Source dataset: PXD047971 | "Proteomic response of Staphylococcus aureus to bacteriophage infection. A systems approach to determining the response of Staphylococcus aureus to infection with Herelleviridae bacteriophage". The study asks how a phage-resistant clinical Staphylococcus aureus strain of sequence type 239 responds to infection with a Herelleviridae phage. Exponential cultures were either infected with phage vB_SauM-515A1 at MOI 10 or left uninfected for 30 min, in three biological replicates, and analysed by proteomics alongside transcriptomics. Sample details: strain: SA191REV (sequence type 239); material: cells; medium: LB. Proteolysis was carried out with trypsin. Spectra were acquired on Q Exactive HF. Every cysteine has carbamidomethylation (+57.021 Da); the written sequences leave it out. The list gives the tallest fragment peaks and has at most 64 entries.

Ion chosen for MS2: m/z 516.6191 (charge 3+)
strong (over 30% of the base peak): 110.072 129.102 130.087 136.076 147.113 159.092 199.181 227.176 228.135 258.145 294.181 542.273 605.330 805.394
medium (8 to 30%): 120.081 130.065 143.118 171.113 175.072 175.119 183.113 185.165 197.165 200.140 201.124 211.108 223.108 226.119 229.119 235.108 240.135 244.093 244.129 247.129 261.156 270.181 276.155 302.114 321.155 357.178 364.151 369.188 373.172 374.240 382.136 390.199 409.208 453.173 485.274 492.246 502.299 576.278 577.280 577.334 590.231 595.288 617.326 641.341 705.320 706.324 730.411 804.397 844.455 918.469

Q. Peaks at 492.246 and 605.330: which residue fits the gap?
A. Difference 113.084, in line with leucine or isoleucine (L/I) (residue mass 113.084).

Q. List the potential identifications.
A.
#1 KEYAIVNLDQLNK: very high, 99%

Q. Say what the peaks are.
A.
y1: 147.113
y2: 261.156
y3: 374.240
y4: 502.299
y5: 617.326
y6: 730.411
y7: 844.455
b2: 258.145
b3^2+: 211.108
b4: 492.246
b5: 605.330
y1-H2O: 129.102
y1-NH3: 130.087
y2-NH3: 244.129
y4-NH3: 485.274
b2-H2O: 240.135
a5: 577.334
int(LDQ): 357.178
int(EYA): 364.151
immonium Y: 136.076

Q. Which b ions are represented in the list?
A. b2, b3, b4 and b5.

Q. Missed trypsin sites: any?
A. Yes, 1; the enzyme did not cut after K1.

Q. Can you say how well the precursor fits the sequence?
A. We calculate m/z 516.6191, so the error is 0.0 ppm.

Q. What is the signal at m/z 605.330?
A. That peak, m/z 605.330, is b5: the first 5 residues (KEYAI), charge 1+.